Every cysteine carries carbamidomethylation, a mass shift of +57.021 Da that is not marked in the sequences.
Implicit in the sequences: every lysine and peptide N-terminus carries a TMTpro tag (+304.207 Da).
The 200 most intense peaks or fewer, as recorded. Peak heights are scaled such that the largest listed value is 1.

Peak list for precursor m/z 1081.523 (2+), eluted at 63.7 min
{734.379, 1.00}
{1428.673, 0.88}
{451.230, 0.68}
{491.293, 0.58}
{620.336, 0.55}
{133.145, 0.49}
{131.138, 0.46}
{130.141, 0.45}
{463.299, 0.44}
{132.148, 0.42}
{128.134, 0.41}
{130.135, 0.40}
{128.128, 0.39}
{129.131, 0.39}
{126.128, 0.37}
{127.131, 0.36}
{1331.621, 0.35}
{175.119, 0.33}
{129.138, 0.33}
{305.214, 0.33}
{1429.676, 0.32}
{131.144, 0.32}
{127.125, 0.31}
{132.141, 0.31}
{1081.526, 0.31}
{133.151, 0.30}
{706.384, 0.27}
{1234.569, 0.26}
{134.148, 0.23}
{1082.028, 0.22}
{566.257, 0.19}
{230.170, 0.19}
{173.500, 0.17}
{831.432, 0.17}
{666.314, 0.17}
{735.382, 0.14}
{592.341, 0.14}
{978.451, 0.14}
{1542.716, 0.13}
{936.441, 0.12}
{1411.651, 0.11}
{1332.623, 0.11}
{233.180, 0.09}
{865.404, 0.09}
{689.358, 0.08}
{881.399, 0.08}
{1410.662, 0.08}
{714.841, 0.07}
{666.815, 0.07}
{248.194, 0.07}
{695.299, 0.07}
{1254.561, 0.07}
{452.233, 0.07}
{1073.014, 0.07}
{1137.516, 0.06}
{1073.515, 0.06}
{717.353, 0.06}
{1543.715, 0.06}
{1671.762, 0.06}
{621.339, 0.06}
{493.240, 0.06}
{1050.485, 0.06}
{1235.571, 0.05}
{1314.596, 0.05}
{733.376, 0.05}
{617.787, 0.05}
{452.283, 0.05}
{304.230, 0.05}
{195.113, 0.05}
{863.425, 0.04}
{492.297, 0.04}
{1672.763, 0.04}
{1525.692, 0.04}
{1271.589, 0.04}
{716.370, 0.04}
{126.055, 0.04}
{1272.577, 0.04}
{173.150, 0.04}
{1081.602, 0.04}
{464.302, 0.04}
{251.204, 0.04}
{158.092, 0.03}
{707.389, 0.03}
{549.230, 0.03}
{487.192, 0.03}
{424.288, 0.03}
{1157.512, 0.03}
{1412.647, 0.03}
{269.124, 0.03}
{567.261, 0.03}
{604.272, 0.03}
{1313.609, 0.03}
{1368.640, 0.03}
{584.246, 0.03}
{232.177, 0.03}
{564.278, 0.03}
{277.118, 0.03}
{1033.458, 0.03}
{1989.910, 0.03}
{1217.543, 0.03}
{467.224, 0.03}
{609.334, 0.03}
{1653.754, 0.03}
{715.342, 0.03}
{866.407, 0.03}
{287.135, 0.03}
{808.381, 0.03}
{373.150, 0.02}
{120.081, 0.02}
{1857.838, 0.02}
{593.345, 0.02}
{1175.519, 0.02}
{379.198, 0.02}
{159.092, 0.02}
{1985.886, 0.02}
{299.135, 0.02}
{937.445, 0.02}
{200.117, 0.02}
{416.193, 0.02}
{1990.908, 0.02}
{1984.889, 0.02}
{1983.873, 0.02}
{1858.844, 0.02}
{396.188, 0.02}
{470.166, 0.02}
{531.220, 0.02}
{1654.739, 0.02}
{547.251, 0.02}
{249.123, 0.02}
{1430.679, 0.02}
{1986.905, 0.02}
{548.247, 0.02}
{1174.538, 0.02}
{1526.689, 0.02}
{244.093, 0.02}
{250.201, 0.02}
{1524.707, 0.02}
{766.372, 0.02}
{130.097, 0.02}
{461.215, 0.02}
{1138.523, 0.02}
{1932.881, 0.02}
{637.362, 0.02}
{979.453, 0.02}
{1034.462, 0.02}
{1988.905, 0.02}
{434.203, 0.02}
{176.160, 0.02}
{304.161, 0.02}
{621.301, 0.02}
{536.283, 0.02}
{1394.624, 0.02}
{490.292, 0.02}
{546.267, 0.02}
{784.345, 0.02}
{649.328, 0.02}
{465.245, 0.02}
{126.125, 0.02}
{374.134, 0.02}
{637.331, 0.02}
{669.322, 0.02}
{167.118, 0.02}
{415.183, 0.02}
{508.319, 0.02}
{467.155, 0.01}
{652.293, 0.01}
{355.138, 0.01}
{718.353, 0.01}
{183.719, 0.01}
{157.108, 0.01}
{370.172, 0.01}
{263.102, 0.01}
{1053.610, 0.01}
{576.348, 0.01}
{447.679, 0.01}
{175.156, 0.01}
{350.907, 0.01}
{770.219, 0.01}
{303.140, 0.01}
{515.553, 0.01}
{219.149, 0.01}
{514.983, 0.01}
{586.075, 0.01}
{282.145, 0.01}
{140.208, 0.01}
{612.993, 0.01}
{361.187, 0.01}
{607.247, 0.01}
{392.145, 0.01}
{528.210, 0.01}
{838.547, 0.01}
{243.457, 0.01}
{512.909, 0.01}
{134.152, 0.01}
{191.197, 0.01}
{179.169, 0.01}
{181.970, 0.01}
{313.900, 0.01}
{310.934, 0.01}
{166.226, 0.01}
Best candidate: WENPPPSNAGLEDFER
How sure: 0.99
Competing matches: -
Calculated monoisotopic mass: 2161.0401 Da
Backbone bonds with an ion: 15 of 15
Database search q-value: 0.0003
Protein: cAMP-dependent protein kinase catalytic subunit beta (Prkacb, P68182)
Position in protein: 31-46
Species: Rattus norvegicus
Neutral mass: 2161.031 Da
Order taken from the database: none
Interpreted peaks:
ion	m/z
F immonium	120.081
reporter	126.125
reporter	126.128
reporter	127.125
reporter	127.131
reporter	128.128
reporter	128.134
reporter	129.131
reporter	129.138
reporter	130.135
reporter	130.141
reporter	131.138
reporter	131.144
reporter	132.141
reporter	132.148
reporter	133.145
reporter	133.151
reporter	134.148
reporter	134.152
y1-H2O	157.108
y1-NH3	158.092
W immonium	159.092
internal-PP-CO	167.118
y1	175.119
internal-PP	195.113
internal-EN	244.093
internal-FE-CO	249.123
internal-DF	263.102
internal-FE	277.118
internal-PPS	282.145
y2-NH3	287.135
internal-PSN	299.135
y2	304.161
tag ion	305.214
internal-PSNA	370.172
internal-EDF-H2O	374.134
internal-PPPS	379.198
internal-EDF	392.145
internal-PPSN	396.188
internal-GLED	415.183
y3-NH3	434.203
y3	451.230
y3+i	452.233
a1	463.299
a1+i	464.302
internal-PPSNA	467.224
b1	491.293
b1+i	492.297
internal-PPPSN	493.240
y4-H2O	548.247
y4-NH3	549.230
internal-PPPSNA	564.278
y4	566.257
y4+i	567.261
a2	592.341
a2+i	593.345
y11^2	617.787
b2	620.336
b2+i	621.339
y12^2	666.314
y12^2+i	666.815
y5	695.299
a3	706.384
a3+i	707.389
y13^2	714.841
y13^2+i	715.342
b3-H2O	716.370
b3-NH3	717.353
b3-NH3+i	718.353
b3	734.379
b3+i	735.382
y6	808.381
b4	831.432
y7	865.404
y7+i	866.407
y8	936.441
y8+i	937.445
y9-NH3	1033.458
y9-NH3+i	1034.462
y9	1050.485
p-NH3^2	1073.014
p-NH3^2+i	1073.515
p^2	1081.526
p^2+i	1082.028
y10	1137.516
y10+i	1138.523
y11-NH3	1217.543
y11	1234.569
y11+i	1235.571
y12-H2O	1313.609
y12-NH3	1314.596
y12	1331.621
y12+i	1332.623
y13-H2O	1410.662
y13-NH3	1411.651
y13-NH3+i	1412.647
y13	1428.673
y13+i	1429.676
y13+2i	1430.679
y14-H2O	1524.707
y14-NH3	1525.692
y14-NH3+i	1526.689
y14	1542.716
y14+i	1543.715
y15-H2O	1653.754
y15	1671.762
y15+i	1672.763

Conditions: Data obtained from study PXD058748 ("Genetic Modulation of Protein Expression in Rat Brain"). This one is from Rattus norvegicus. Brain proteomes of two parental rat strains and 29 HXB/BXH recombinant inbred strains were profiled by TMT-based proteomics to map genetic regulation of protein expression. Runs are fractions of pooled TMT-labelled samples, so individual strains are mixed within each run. Conditions of this sample: material: whole brain. The peptides come from proteins digested with trypsin. Setup: Orbitrap Fusion, HCD.